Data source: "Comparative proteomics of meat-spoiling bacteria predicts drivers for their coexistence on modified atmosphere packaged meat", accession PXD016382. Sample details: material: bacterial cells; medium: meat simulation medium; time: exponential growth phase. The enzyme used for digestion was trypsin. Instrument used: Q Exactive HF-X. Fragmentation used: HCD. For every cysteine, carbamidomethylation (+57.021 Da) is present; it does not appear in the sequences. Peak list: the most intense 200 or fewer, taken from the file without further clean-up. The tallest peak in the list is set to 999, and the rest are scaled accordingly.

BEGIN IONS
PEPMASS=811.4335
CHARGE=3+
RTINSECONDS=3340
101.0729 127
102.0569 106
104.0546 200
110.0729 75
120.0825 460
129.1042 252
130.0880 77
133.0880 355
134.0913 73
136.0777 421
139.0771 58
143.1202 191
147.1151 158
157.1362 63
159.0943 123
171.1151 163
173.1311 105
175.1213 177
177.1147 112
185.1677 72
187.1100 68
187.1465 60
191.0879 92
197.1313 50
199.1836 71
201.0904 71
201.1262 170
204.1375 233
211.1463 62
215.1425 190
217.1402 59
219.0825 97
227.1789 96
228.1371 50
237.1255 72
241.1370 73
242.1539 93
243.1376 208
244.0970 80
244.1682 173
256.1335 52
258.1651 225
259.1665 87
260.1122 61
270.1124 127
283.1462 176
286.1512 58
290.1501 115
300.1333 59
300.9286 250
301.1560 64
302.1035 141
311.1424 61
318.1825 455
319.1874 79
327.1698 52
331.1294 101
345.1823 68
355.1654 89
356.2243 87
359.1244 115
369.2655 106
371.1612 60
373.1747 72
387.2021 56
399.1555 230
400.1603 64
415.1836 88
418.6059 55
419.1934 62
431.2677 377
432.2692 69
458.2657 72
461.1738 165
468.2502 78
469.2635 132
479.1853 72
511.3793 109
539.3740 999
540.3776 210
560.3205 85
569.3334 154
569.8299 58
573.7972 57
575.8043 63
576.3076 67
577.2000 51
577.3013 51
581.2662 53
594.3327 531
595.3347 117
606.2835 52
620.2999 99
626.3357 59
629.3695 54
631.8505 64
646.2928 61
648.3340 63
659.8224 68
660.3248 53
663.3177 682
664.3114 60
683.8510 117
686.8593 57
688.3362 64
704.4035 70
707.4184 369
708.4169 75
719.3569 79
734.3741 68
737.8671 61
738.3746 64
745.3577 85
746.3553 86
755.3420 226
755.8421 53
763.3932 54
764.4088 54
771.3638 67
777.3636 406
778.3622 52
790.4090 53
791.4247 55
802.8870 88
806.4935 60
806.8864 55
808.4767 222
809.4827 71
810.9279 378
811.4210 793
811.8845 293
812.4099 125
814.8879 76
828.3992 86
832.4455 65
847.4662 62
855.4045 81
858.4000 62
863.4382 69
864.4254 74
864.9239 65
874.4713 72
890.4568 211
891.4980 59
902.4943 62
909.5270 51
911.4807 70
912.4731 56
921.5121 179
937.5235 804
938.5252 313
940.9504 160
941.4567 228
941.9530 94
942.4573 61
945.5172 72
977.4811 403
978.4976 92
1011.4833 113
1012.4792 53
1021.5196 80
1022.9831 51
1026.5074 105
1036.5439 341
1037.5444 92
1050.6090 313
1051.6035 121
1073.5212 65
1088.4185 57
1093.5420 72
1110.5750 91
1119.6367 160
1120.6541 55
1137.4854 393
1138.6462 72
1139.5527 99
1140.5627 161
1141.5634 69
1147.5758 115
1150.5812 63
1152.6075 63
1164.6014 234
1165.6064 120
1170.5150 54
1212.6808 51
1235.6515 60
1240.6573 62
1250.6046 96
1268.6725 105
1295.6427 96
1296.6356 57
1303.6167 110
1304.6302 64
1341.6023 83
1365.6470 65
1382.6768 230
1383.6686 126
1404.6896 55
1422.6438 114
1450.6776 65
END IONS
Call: RVIGLPGDEISMQDDVLYLNGK (confidence 99%)
Modified residues: none
Elemental formula: C106H174N28O35S
Theoretical neutral mass: 2431.2417 Da
Precursor mass error: +15.2 ppm
Cleavages seen: 16 of 21
Source protein: Signal peptidase I (lepB, A0A2R8A0B8)
Organism: Carnobacterium divergens
Residues the ladder does not order: R1-I3, G4-L5, P6-D8
Ions assigned:
* 101.0729 = imm. Q
* 102.0569 = imm. E
* 104.0546 = imm. M
* 120.0825 = b2-NH3++
* 129.1042 = y1-H2O
* 130.0880 = y1-NH3
* 136.0777 = imm. Y
* 147.1151 = y1
* 187.1100 = y2-NH3
* 204.1375 = y2
* 270.1124 = int(PGD)
* 301.1560 = y3-NH3
* 302.1035 = int(GDE)
* 318.1825 = y3
* 319.1874 = y3 isotope
* 359.1244 = int(QDD)
* 369.2655 = b3
* 399.1555 = int(PGDE)
* 400.1603 = int(PGDE) isotope
* 431.2677 = y4
* 432.2692 = y4 isotope
* 469.2635 = b9++
* 511.3793 = a5
* 539.3740 = b5
* 540.3776 = b5 isotope
* 560.3205 = b11-H2O++
* 573.7972 = y10-H2O++
* 577.3013 = y5-NH3
* 594.3327 = y5
* 595.3347 = y5 isotope
* 626.3357 = b12-NH3++
* 648.3340 = y11++
* 707.4184 = y6
* 708.4169 = y6 isotope
* 806.4935 = y7
* 808.4767 = b8
* 809.4827 = b8 isotope
* 863.4382 = b16++
* 909.5270 = a9
* 911.4807 = b17-NH3++
* 921.5121 = y8
* 937.5235 = b9
* 938.5252 = b9 isotope
* 1036.5439 = y9
* 1037.5444 = y9 isotope
* 1050.6090 = b10
* 1051.6035 = b10 isotope
* 1119.6367 = b11-H2O
* 1147.5758 = y10-NH3
* 1164.6014 = y10
* 1165.6064 = y10 isotope
* 1268.6725 = b12
* 1295.6427 = y11
* 1296.6356 = y11 isotope
* 1365.6470 = y12-NH3
* 1382.6768 = y12
* 1383.6686 = y12 isotope